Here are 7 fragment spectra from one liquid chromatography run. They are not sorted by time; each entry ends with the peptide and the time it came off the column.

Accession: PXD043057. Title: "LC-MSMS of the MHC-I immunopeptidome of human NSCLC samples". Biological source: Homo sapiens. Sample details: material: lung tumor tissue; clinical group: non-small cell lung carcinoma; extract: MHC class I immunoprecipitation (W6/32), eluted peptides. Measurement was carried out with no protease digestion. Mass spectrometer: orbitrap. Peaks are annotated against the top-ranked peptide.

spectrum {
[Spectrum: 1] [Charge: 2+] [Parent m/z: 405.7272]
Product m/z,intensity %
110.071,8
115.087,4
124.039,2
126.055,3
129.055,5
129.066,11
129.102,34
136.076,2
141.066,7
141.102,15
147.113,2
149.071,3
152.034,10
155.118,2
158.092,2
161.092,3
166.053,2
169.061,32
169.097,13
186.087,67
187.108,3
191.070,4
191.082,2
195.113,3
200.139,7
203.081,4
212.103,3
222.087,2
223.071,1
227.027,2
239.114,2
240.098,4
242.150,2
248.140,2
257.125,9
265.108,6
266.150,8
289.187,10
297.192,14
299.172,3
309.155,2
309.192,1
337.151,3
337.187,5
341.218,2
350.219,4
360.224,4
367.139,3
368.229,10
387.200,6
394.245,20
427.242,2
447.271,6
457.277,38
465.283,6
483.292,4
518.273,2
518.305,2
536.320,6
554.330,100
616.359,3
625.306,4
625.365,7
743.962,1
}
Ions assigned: 141.102 is internal-AP-CO; 158.092 is a2+; 161.092 is y2+; 169.061 is b2-NH3+; 169.097 is internal-AP; 186.087 is b2+; 195.113 is internal-PP; 200.139 is internal-AK; 239.114 is b3-H2O+; 240.098 is b3-NH3+; 257.125 is b3+; 266.150 is internal-APP; 289.187 is y3+; 297.192 is internal-PAK; 337.151 is b4-NH3+; 337.187 is internal-APPA; 360.224 is y4+; 368.229 is internal-PAKA; 394.245 is internal-PPAK; 457.277 is y5+; 465.283 is internal-PPAKA; 554.330 is y6+; 625.365 is y7+
Interpretation: GQAPPAKAA (confidence 0.99)
Eluted at 12.3 min

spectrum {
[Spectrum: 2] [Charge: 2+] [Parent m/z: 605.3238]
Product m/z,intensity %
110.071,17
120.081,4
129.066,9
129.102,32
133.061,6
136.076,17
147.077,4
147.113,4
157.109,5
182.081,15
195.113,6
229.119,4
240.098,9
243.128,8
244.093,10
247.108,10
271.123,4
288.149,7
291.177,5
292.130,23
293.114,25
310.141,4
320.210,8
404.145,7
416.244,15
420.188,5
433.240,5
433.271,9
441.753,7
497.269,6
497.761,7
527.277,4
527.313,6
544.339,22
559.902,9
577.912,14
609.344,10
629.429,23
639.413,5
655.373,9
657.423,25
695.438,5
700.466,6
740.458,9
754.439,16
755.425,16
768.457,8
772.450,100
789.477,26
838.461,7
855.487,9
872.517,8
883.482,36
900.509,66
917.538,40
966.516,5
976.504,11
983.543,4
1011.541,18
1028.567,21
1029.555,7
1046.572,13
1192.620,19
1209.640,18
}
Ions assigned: 136.076 is imm Y; 182.081 is y1+; 229.119 is internal-LD; 244.093 is internal-DQ; 271.123 is b2-NH3+; 288.149 is b2+; 292.130 is y2-H2O+; 293.114 is y2-NH3+; 310.141 is y2+; 320.210 is b5-H2O++; 416.244 is b3+; 420.188 is y3-H2O+; 441.753 is b7-H2O++; 527.277 is y8++; 527.313 is b4-NH3+; 544.339 is b4+; 629.429 is a5+; 639.413 is b5-H2O+; 657.423 is b5+; 754.439 is b6-H2O+; 755.425 is b6-NH3+; 772.450 is b6+; 872.517 is a7+; 883.482 is b7-NH3+; 900.509 is b7+; 1011.541 is b8-NH3+; 1028.567 is b8+; 1209.640 is precursor+
Interpretation: RMKKLDQQY (confidence 0.99)
Eluted at 20.3 min

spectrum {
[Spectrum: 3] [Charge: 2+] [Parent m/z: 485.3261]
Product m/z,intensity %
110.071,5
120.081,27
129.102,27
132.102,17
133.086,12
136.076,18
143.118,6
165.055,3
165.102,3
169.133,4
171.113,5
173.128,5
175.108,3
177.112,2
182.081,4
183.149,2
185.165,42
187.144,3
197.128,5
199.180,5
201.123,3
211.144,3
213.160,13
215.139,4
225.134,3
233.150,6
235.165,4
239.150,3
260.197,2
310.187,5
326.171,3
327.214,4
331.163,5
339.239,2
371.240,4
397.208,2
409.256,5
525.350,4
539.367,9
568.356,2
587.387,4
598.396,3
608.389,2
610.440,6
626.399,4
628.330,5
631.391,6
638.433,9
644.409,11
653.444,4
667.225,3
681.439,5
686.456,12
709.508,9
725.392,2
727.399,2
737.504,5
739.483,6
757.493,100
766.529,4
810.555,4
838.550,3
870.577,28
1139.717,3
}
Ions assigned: 132.102 is y1+; 143.118 is internal-AV-CO; 171.113 is internal-AV; 173.128 is internal-VT-CO; 185.165 is a2+; 201.123 is internal-VT; 213.160 is b2+; 215.139 is y2-H2O+; 233.150 is y2+; 327.214 is internal-AVR; 539.367 is b5+; 587.387 is y5+; 610.440 is a6+; 638.433 is b6+; 686.456 is y6+; 709.508 is a7+; 737.504 is b7+; 739.483 is y7-H2O+; 757.493 is y7+; 810.555 is a8+; 838.550 is b8+; 870.577 is y8+
Interpretation: VLAVRVVTL (confidence 0.99)
Eluted at 61.0 min

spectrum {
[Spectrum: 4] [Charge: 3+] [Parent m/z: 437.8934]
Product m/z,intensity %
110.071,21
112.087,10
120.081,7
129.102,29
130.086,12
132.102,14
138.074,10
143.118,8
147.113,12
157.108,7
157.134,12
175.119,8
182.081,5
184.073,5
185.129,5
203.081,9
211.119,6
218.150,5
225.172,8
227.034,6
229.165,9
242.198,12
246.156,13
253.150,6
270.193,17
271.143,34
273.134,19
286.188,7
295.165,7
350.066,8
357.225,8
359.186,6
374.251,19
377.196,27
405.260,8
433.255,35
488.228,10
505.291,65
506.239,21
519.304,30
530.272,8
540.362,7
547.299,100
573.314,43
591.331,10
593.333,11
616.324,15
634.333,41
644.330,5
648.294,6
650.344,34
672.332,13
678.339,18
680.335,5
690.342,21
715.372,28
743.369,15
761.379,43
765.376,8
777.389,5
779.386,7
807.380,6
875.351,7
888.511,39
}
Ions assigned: 112.087 is imm R-NH3; 129.102 is y1-H2O+; 130.086 is y1-NH3+; 147.113 is y1+; 242.198 is a2+; 253.150 is y4++; 270.193 is b2+; 286.188 is y2-NH3+; 357.225 is y3-NH3+; 359.186 is internal-MAR; 374.251 is y3+; 405.260 is a3+; 433.255 is b3+; 488.228 is internal-EMAR; 505.291 is y4+; 519.304 is a4+; 530.272 is b4-NH3+; 547.299 is b4+; 616.324 is y5-H2O+; 634.333 is y5+; 650.344 is a5+; 678.339 is b5+; 765.376 is y6+; 779.386 is a6+; 807.380 is b6+
Interpretation: RIYNMEMARK (confidence 0.99)
Eluted at 27.6 min

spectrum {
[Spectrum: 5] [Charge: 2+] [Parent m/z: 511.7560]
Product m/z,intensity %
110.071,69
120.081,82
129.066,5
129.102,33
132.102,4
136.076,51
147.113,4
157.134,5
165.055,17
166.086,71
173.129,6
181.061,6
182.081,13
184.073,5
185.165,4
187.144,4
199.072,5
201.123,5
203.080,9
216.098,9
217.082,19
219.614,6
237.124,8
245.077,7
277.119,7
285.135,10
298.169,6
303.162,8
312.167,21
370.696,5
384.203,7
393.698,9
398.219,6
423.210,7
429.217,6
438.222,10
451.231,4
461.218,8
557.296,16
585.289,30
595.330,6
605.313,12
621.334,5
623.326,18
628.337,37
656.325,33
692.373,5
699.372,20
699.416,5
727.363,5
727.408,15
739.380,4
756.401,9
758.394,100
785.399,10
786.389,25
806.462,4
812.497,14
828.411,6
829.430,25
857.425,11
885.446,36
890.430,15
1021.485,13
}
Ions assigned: 110.071 is imm H; 120.081 is imm F; 136.076 is imm Y; 166.086 is y1+; 173.129 is internal-LS-CO; 201.123 is internal-LS; 237.124 is y2+; 303.162 is b5-H2O++; 312.167 is b5++; 393.698 is b6++; 423.210 is b3+; 429.217 is b7++; 595.330 is a5+; 605.313 is b5-H2O+; 623.326 is b5+; 739.380 is y6-NH3+; 756.401 is y6+; 758.394 is a6+; 786.389 is b6+; 829.430 is a7+; 857.425 is b7+; 885.446 is y7+
Interpretation: HERLSYAF (confidence 0.99)
Eluted at 44.4 min

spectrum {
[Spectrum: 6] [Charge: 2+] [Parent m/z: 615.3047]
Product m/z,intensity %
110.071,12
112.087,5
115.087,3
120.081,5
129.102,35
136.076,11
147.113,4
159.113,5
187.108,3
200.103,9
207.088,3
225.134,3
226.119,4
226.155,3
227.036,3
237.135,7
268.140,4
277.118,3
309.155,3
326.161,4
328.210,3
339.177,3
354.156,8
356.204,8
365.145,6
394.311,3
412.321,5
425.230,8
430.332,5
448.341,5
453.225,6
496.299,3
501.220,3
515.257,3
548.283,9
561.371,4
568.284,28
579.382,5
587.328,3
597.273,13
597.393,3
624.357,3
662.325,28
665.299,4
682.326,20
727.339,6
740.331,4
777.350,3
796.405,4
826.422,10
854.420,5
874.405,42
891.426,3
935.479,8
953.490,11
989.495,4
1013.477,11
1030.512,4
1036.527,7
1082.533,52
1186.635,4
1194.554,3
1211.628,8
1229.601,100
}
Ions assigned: 112.087 is imm R-NH3; 120.081 is imm F; 200.103 is b2+; 277.118 is y2-H2O+; 328.210 is a3+; 339.177 is b3-NH3+; 356.204 is b3+; 548.283 is y4+; 568.284 is b5+; 662.325 is y5+; 665.299 is b6-NH3+; 682.326 is b6+; 777.350 is y6+; 874.405 is y7+; 935.479 is b8+; 1013.477 is y8-NH3+; 1030.512 is y8+; 1229.601 is precursor+
Interpretation: AQRPDNPREF (confidence 0.99)
Eluted at 25.0 min

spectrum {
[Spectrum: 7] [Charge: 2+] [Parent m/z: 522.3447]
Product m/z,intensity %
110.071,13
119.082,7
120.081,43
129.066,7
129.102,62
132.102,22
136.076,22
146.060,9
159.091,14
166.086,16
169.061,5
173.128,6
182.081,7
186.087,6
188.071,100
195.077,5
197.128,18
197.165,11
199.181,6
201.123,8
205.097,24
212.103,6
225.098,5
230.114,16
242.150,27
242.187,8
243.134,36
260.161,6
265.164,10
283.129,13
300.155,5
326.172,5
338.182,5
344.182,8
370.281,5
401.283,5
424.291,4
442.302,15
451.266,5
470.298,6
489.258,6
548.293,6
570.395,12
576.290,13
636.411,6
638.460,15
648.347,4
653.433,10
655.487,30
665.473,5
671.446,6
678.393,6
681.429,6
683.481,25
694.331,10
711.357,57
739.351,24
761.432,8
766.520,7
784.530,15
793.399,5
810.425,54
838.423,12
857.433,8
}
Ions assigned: 132.102 is y1+; 242.150 is y2-H2O+; 242.187 is b2+; 243.134 is y2-NH3+; 260.161 is y2+; 344.182 is y3-NH3+; 370.281 is b3+; 570.395 is b5+; 655.487 is a6+; 665.473 is b6-H2O+; 683.481 is b6+; 766.520 is b7-H2O+; 784.530 is b7+
Interpretation: KLKSLLTQL (confidence 0.99)
Further peaks fit a co-eluting peptide: GQFRSYVW [z=2] - 186.087 is b2+; 205.097 is y1+; 489.258 is b4+; 576.290 is b5+; 739.351 is b6+; 838.423 is b7+; 857.433 is y6+
Eluted at 57.5 min